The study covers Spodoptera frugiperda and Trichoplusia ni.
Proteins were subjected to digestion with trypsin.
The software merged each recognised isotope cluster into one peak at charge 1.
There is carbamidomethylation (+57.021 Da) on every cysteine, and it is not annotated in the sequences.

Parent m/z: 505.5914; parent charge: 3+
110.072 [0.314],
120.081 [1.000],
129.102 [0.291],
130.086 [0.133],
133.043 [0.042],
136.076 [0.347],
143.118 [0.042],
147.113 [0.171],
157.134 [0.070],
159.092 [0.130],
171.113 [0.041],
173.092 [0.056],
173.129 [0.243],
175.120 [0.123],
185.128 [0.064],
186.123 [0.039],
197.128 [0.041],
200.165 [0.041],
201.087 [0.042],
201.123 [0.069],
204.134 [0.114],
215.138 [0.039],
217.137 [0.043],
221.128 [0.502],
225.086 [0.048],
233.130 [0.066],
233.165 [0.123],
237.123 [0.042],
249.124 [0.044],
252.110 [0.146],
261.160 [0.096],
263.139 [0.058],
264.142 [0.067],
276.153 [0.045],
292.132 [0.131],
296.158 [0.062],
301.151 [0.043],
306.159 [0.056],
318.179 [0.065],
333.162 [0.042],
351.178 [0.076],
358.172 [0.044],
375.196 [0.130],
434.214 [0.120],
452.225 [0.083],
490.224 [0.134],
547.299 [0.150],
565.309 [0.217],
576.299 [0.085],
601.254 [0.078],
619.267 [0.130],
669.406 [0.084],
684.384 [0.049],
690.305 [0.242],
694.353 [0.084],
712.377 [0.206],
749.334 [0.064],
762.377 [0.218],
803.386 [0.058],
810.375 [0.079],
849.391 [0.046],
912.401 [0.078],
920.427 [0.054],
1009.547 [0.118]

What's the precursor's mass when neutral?
1513.752 Da [(m/z − 1.00728) × 3].

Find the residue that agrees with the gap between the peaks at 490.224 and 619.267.
Delta = 129.043; match: glutamate (E) (residue mass 129.043).

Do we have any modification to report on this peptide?
Nope.

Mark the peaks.
imm. H 110.072
imm. F 120.081
y1-H2O 129.102
y1-NH3 130.086
y1 147.113
int LA-CO 157.134
int AE-CO 173.092
int VT-CO 173.129
int LA 185.128
y2-H2O 186.123
int TL-H2O 197.128
int AE 201.087
int VT 201.123
y2 204.134
int TL 215.138
int LF-CO 233.165
b2 252.110
int LF 261.160
y3-NH3 301.151
y3 318.179
b3 351.178
y4-NH3 358.172
y4 375.196
b4-H2O 434.214
b4 452.225
y5 490.224
b5-H2O 547.299
b5 565.309
y6-H2O 601.254
y6 619.267
a6 684.384
y7 690.305
b6 712.377
y8 803.386

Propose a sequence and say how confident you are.
HNVTLFLAEDGNGK, probability 99%

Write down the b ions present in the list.
b2, b3, b4, b5 and b6.

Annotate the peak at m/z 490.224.
Assignment for m/z 490.224: y5, i.e. the last 5 residues (DGNGK), charge 1+.

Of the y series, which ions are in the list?
y1, y2, y3, y4, y5, y6, y7 and y8.